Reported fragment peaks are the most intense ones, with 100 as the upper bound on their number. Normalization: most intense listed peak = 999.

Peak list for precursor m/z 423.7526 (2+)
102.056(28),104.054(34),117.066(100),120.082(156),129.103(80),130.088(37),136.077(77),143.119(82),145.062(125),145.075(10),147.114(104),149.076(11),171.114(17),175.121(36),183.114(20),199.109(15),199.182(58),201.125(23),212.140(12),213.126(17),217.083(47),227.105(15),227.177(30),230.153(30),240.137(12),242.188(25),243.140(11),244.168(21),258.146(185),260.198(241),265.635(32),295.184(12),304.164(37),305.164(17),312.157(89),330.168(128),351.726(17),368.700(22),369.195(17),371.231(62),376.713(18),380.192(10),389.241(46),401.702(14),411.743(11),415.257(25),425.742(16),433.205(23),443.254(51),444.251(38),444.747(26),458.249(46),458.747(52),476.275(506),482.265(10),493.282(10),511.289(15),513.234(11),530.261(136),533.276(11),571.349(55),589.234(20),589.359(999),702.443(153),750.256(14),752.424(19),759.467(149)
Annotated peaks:
| m/z | ion |
|---|---|
| 102.06 | E immonium |
| 117.07 | a2 |
| 129.10 | y1-H2O |
| 130.09 | y1-NH3 |
| 143.12 | GI-CO internal |
| 145.06 | b2 |
| 147.11 | y1 |
| 171.11 | GI internal |
| 183.11 | LS-H2O internal |
| 199.18 | IL-CO internal |
| 201.13 | LS internal |
| 217.08 | SE internal |
| 227.18 | IL internal |
| 230.15 | a3 |
| 240.14 | b3-H2O |
| 242.19 | y2-H2O |
| 258.15 | b3 |
| 260.20 | y2 |
| 295.18 | y5²⁺ |
| 312.16 | LSE-H2O internal |
| 330.17 | LSE internal |
| 351.73 | y6²⁺ |
| 371.23 | b4 |
| 389.24 | y3 |
| 443.25 | ILSE internal |
| 476.28 | y4 |
| 571.35 | y5-H2O |
| 589.36 | y5 |
| 702.44 | y6 |
| 759.47 | y7 |
Top candidate: SGILSELK
Probability correct: 0.99
PTMs: none; Formula: C37H67N9O13; Monoisotopic mass: 845.4858 Da; Share of listed intensity explained: 77%; Cleavages seen: 7 of 7; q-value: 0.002; From protein: Small ribosomal subunit protein bS21 (rpsU, A0A4P6HKP4); Residues the ladder does not order: none

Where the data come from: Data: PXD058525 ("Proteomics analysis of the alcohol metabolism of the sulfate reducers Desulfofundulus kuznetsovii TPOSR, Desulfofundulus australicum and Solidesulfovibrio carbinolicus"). Cleaved with trypsin. The instrument was Orbitrap Exploris 480, and the fragmentation method was HCD.